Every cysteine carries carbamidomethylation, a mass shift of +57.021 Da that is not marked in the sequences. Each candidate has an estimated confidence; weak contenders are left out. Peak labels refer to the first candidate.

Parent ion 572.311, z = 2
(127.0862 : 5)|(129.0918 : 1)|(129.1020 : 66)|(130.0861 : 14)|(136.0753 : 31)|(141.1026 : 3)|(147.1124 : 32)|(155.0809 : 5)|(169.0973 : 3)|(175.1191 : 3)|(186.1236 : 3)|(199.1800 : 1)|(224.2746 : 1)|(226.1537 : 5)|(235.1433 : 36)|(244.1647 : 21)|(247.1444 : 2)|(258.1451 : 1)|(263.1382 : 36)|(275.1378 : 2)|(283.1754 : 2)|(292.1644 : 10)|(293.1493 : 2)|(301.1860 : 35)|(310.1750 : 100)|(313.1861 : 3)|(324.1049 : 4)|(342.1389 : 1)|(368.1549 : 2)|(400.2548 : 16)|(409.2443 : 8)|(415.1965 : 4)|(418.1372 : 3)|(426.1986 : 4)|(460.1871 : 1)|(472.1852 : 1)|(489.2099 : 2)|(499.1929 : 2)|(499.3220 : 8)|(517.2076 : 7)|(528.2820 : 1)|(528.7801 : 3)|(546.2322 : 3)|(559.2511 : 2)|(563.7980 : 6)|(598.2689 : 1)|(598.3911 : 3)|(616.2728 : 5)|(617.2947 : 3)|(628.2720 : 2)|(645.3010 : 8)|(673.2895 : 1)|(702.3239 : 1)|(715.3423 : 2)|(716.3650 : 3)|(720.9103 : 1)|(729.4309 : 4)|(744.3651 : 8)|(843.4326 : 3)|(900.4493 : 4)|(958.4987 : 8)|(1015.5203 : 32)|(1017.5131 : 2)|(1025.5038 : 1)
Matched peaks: 129.1020 = y1-H2O+ | 301.1860 = y3+ | 1015.5203 = y11+ | 147.1124 = y1+ | 244.1647 = y2+ | 400.2548 = y4+ | 130.0861 = y1-NH3+ | 744.3651 = b8+ | 645.3010 = b7+ | 958.4987 = y10+ | 499.3220 = y5+ | 563.7980 = precursor-NH3++ | 226.1537 = y2-H2O+ | 729.4309 = y7+ | 415.1965 = b5+ | 900.4493 = b10+ | 598.3911 = y6+ | 169.0973 = b2-NH3+ | 186.1236 = b2+ | 546.2322 = b6+ | 843.4326 = b9+ | 628.2720 = b7-NH3+ | 283.1754 = y3-H2O+
Likeliest peptide: KGGGDMVVVGPK - near certain
Molecular formula: C49H86N14O15S | Source protein: Tudor and KH domain-containing protein (Tdrkh, Q80VL1) | Protein's organism: Mus musculus | Precursor neutral mass: 1142.607 Da | Order not fixed by the main ion series: G3-D5

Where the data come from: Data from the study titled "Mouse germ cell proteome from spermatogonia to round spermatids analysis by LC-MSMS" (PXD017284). The sample was obtained from Mus musculus. The sample: material: male germ cells; fraction: fraction 3. The digestion used trypsin. Note that the data were acquired on Q Exactive HF with HCD fragmentation.